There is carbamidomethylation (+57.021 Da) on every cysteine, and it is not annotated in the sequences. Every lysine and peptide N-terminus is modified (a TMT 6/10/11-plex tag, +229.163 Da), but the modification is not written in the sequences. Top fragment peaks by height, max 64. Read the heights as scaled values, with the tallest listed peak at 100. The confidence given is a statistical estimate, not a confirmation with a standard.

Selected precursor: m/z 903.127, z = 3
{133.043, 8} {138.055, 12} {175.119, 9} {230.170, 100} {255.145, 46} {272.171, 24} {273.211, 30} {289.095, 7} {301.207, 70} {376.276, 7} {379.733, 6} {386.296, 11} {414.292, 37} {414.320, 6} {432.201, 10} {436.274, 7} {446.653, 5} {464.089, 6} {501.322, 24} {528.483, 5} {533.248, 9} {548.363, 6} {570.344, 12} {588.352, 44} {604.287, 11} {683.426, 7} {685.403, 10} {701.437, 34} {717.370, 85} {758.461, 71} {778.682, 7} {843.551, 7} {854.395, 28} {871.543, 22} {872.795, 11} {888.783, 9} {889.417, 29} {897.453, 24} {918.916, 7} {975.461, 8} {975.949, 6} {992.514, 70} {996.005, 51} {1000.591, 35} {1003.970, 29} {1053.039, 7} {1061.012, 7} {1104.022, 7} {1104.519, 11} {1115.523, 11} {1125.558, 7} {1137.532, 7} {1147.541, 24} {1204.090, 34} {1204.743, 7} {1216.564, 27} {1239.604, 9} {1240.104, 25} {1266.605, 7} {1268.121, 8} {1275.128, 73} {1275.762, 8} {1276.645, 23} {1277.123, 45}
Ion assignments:
| m/z | ion |
|---|---|
| 175.119 | y1+ +R |
| 272.171 | y2+ +P |
| 432.201 | y3+ +C |
| 533.248 | y4+ +T |
| 604.287 | y5+ +A |
| 717.370 | y6+ +L |
| 889.417 | y8+ +GD |
| 854.395 | y15++ |
| 918.916 | y16++ +E |
| 975.461 | y17++ +L |
| 1003.970 | y18++ +G |
| 1104.022 | y20++ +SI |
| 1147.541 | y21++ +S |
| 1204.090 | y22++ +I |
| 301.207 | b1+ +A |
| 414.292 | b2+ +I |
| 501.322 | b3+ +S |
| 588.352 | b4+ +S |
| 701.437 | b5+ +I |
| 758.461 | b6+ +G |
| 871.543 | b7+ +L |
| 1000.591 | b8+ +E |
| 996.005 | b17++ |
| 255.145 | y2-NH3+ |
| 1115.523 | y10-NH3+ |
| 1216.564 | y11-NH3+ |
| 570.344 | b4-H2O+ |
| 683.426 | b5-H2O+ |
| 273.211 | a1+ |
| 386.296 | a2+ |
| 843.551 | a7+ |
| 897.453 | parent-NH3+++ |
| 289.095 | internal CQ |
| 133.043 | C(cam) immonium |
| 230.170 | whole tag |
| 1104.519 | y20++ 13C |
Top candidate: AISSIGLECQSVTSRGDLATCPR (prob. 99%)
Chemical formula: C108[13C]4H192N33[15N]O39S2
Monoisotopic mass: 2706.3632 Da
Explained intensity: 71%
Bonds covered: 15 of 22
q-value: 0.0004
From protein: Resistin (RETN, Q9HD89)
Position in protein: 43-65
Taxon: Homo sapiens
Precursor neutral mass: 2706.359 Da

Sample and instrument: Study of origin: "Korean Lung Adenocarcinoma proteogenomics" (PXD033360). Species of origin: Homo sapiens. Cryo-pulverized tissue lysed in 8 M urea, reduced, alkylated, LysC/trypsin digested, TMT 10-plex labelled, high-pH reversed-phase fractionated (24 fractions), nanoLC C18 50 cm, 180 min gradient, Q Exactive DDA HCD. Sample details: material: lung tissue; clinical group: never-smoker lung adenocarcinoma without EGFR or ALK alteration; extract: tryptic peptides, high-pH reversed-phase fraction, global proteome; fraction: 20. The digest was prepared with trypsin. Instrument and fragmentation method: Q Exactive, HCD.